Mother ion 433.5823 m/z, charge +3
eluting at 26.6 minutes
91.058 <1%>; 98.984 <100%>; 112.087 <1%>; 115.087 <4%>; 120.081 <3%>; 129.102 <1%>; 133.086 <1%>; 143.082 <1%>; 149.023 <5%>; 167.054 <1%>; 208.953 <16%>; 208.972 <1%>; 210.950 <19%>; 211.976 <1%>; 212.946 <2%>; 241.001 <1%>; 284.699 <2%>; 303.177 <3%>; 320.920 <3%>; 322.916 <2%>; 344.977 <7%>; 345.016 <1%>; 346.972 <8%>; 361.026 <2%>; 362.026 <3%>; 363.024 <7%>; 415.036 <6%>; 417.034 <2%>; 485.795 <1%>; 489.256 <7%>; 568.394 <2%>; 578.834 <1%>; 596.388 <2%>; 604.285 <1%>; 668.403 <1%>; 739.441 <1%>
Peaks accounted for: y3 489.256 | a2 115.087 | a6 568.394 | b6 596.388 | y9++ 578.834 | y4 604.285 | b2 143.082 | Imm-R-NH3 112.087
Rank 1: AALRALVDQRW [probable, 90%]
Mods: none
Calculated mass: 1297.7255 Da
Explained intensity: 9%
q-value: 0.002
Protein match: Nestin (NES, P48681)
Position in protein: 61-71
Organism: Homo sapiens
Order taken from the database: L3-L6, Q9-W11

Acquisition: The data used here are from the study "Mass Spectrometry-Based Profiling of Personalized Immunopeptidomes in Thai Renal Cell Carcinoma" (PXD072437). In terms of species, the sample is from Homo sapiens. Sample conditions: material: kidney tumour tissue; clinical group: renal cell carcinoma; extract: HLA class I immunopeptides (W6/32 immunoprecipitation); fraction: 5. The analysis was done without digesting the sample with a protease. Spectrometer: Q Exactive HF.